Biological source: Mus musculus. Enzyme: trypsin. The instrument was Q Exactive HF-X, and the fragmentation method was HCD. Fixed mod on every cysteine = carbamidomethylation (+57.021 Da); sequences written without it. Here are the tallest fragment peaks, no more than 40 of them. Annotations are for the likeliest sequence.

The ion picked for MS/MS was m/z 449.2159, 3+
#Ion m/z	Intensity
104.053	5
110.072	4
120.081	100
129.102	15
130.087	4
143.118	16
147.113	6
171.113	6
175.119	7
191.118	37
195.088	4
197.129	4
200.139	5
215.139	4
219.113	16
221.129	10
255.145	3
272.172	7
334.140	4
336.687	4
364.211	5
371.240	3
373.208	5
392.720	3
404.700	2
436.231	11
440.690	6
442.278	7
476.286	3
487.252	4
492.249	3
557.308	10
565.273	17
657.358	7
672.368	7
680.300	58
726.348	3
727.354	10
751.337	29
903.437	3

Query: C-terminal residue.
Arginine (R)

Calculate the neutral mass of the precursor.
Neutral mass: 1344.626 Da; formula: (m/z − 1.00728) × 3.

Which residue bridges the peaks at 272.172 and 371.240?
Subtraction gives 99.068, which matches the residue mass of valine (V) (99.068).

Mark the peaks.
y1+ (175.12) | y2+ (272.17) | y3+ (371.24) | y4+ (442.28) | y5+ (557.31) | y8+ (903.44) | y2-NH3+ (255.15) | a2+ (221.13) | immonium M (104.05) | immonium H (110.07) | immonium F (120.08)

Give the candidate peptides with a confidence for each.
TFGHNTMDAVPR
Conf.: firm
Looks chimeric with: FADEFNR (2+, m/z 449.71): b2+ (219.11) | b3+ (334.14) | y3+ (436.23) | y4+ (565.27) | y5+ (680.30) | y6+ (751.34)